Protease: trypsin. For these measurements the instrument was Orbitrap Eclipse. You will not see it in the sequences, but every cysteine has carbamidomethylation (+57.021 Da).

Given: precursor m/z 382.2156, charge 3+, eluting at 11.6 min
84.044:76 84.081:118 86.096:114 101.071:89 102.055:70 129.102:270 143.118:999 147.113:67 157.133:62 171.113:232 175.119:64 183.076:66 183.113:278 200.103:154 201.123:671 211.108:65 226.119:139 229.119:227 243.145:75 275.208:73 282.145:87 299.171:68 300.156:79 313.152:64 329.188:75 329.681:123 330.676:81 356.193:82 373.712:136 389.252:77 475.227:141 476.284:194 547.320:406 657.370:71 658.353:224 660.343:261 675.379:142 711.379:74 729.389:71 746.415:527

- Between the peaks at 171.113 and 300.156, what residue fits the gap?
  The spacing comes out at 129.043. That corresponds to glutamate (E), residue mass 129.043.

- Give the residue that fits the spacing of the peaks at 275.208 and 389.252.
  The separation is 114.044, consistent with asparagine (N) at residue mass 114.043.

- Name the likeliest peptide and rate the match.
  AVEVAQASNKK, probability 99%

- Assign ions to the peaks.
  147.113 -> y1 | 275.208 -> y2 | 389.252 -> y3 | 476.284 -> y4 | 547.320 -> y5 | 675.379 -> y6 | 746.415 -> y7 | 373.712 -> y7^2 | 171.113 -> b2 | 300.156 -> b3 | 129.102 -> y1-18 | 657.370 -> y6-18 | 658.353 -> y6-17 | 329.188 -> y6-18^2 | 329.681 -> y6-17^2 | 729.389 -> y7-17 | 282.145 -> b3-18 | 143.118 -> a2 | 200.103 -> internal-AQ | 201.123 -> internal-VE-28 | 211.108 -> internal-VE-18 | 229.119 -> internal-VE | 243.145 -> internal-NK | 299.171 -> internal-VAQ | 84.044 -> Imm-E-18 | 84.081 -> Imm-K-17 | 101.071 -> Imm-Q | 102.055 -> Imm-E

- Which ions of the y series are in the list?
  y1, y2, y3, y4, y5, y6 and y7.

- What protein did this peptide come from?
  Nuclear factor NF3 (TGME49_260440, A0A125YQM3), residues 227 to 237.